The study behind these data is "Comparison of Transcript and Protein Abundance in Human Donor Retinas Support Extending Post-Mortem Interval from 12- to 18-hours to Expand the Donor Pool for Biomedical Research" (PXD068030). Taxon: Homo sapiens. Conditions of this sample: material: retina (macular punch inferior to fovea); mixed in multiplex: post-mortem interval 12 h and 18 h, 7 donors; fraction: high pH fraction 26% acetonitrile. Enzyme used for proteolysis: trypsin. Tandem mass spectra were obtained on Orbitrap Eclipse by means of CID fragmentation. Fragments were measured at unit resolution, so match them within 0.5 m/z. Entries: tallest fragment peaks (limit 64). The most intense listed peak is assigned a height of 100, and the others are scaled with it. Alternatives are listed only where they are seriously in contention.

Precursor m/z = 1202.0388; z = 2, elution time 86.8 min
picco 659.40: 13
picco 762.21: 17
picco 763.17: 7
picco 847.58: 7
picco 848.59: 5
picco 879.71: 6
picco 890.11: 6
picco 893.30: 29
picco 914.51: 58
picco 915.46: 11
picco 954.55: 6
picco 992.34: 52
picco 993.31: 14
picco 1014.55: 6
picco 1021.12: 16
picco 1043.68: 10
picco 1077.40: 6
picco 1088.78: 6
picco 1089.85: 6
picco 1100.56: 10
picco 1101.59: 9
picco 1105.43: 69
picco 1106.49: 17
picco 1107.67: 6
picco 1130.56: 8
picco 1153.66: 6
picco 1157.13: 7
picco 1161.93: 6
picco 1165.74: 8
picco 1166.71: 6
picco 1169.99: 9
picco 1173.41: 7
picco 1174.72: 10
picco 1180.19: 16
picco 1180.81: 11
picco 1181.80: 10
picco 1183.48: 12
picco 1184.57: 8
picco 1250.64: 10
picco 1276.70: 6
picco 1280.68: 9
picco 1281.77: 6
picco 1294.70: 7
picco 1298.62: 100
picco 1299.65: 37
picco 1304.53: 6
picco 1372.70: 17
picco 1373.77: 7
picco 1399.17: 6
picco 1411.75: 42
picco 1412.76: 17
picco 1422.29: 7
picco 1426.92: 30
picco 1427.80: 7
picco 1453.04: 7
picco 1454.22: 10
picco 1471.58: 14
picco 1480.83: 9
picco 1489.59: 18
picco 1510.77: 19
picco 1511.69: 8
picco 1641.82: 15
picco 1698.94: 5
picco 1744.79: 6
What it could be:
#1 (+42.01)-C(+57.02)DC(+57.02)FHMVLPTWPGTPGSVSGR (almost certain, 99%)
Bond coverage: 9 of 20; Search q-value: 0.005; From protein: Protein AHNAK2 (AHNAK2, Q8IVF2); Position in protein: 2-22; Species: Homo sapiens; Order taken from the database: C1-D2, C3-F4, P9-T10, P12-T14, P15-R21
Peak labels:
y7: 659.40
y10: 914.51
y11: 1100.56
y13: 1298.62
y14: 1411.75
y15: 1510.77
y16: 1641.82
y17(2+): 890.11
y19(2+): 1043.68
b5: 762.21
b6: 893.30
b7: 992.34
b8: 1105.43
b11: 1489.59
b14: 1744.79
y12-H2O: 1183.48
y13-H2O: 1280.68
y18-H2O(2+): 954.55
b11-H2O: 1471.58
a8: 1077.40
b5 iso1: 763.17
y10 iso1: 915.46
b7 iso1: 993.31
b8 iso1: 1106.49
y13-H2O iso1: 1281.77
y13 iso1: 1299.65
y14 iso1: 1412.76
y15 iso1: 1511.69